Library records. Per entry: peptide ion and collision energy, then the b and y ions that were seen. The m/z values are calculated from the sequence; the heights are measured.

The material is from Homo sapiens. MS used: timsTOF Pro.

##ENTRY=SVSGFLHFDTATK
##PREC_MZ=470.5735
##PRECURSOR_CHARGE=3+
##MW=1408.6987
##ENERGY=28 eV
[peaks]
248.160  693 (y2)
274.140  397 (b3)
319.198  227 (y3)
410.203  795 (y7²⁺)
420.245  647 (y4)
466.745  636 (y8²⁺)
535.272  749 (y5)
540.280  352 (y9²⁺)
568.790  295 (y10²⁺)
612.306  999 (y11²⁺)
682.341  976 (y6)
819.400  942 (y7)
932.484  772 (y8)
1136.573  114 (y10)
//

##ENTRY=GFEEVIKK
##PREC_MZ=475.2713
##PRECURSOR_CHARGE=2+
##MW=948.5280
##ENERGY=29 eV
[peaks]
205.097  999 (b2)
275.208  287 (y2)
334.140  487 (b3)
388.292  634 (y3)
463.182  599 (b4)
487.360  426 (y4)
616.403  191 (y5)
675.335  191 (b6)
745.445  869 (y6)
//

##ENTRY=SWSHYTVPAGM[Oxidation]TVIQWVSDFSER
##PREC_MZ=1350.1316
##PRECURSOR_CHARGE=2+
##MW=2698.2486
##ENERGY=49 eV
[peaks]
391.194  746 (y3)
498.210  999 (b4)
538.262  413 (y4)
661.273  679 (b5)
762.321  146 (b6)
839.389  320 (y7)
861.389  799 (b7)
1029.479  480 (b9)
1334.583  133 (b12)
1365.680  559 (y11)
//

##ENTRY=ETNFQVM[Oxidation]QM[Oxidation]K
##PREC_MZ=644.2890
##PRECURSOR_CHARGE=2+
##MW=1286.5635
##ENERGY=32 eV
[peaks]
231.098  540 (b2)
345.140  129 (b3)
422.207  858 (y3)
492.209  118 (b4)
569.242  552 (y4)
668.311  999 (y5)
796.369  694 (y6)
943.438  588 (y7)
1057.480  376 (y8)
//